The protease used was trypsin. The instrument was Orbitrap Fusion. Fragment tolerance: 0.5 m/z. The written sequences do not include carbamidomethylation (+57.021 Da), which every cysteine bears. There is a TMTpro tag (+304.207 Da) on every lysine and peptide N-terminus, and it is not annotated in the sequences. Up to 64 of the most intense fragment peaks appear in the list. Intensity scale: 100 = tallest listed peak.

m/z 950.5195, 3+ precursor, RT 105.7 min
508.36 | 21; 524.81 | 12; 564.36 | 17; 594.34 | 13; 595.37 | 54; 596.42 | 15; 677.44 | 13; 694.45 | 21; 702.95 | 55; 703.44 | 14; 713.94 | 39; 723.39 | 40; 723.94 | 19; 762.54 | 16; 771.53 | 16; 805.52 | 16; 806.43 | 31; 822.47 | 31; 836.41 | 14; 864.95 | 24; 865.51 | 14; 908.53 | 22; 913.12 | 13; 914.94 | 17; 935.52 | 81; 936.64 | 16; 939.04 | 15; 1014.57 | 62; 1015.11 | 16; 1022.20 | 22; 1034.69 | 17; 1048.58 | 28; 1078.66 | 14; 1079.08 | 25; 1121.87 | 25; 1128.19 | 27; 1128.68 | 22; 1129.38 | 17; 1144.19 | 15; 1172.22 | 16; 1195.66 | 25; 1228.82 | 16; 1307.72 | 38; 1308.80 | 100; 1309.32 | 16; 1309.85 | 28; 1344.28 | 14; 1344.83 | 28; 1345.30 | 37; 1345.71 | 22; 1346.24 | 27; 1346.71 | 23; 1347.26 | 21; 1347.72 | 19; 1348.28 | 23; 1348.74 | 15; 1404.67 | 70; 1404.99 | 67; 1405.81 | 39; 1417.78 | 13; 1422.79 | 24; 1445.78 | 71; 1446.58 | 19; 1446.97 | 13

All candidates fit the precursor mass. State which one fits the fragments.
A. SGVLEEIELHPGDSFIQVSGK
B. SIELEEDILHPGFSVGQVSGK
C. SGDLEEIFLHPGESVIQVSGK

The answer is C. The b and y ions that match come to 8 for A, 10 for B and 25 for C.

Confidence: 99%
Fragment annotation: 508.36 [y2], 564.36 [b3], 595.37 [y3], 596.42 [y3 isotope], 677.44 [b4], 694.45 [y4], 702.95 [y11++], 723.39 [b10++], 771.53 [y12++], 805.52 [y5-NH3], 806.43 [b5], 822.47 [y5], 864.95 [b13++], 908.53 [b14++], 935.52 [b6 or y6], 1014.57 [b16++], 1034.69 [y7], 1048.58 [b7], 1128.19 [b18++], 1195.66 [b8], 1307.72 [y10], 1308.80 [b9], 1404.67 [y11], 1445.78 [b10], 1446.58 [b10 isotope]